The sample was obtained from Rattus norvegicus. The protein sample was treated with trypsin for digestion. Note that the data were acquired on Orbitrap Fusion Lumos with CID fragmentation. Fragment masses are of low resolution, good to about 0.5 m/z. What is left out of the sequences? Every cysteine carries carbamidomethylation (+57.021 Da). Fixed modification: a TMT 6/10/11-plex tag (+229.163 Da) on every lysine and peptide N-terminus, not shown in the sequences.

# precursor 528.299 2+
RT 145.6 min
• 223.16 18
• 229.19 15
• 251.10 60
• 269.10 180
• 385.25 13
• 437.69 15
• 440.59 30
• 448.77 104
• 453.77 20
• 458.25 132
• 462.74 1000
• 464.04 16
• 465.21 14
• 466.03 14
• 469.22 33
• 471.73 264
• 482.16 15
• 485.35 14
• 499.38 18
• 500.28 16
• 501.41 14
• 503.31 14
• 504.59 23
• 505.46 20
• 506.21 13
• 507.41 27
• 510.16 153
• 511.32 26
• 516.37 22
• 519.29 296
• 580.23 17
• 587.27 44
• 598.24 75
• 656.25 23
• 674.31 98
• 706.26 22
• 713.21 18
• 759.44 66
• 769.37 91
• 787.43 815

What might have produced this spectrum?
IDESIHL
Reliability: 99%
Competing matches: n/a

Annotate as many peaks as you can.
251.10: y2-H2O
269.10: y2
458.25: b2
462.74: b6++
469.22: y4
519.29: precursor-H2O++
587.27: b3
598.24: y5
656.25: b4-H2O
674.31: b4
759.44: a5
769.37: b5-H2O
787.43: b5

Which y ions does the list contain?
y2, y4 and y5.

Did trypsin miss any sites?
The peptide contains none.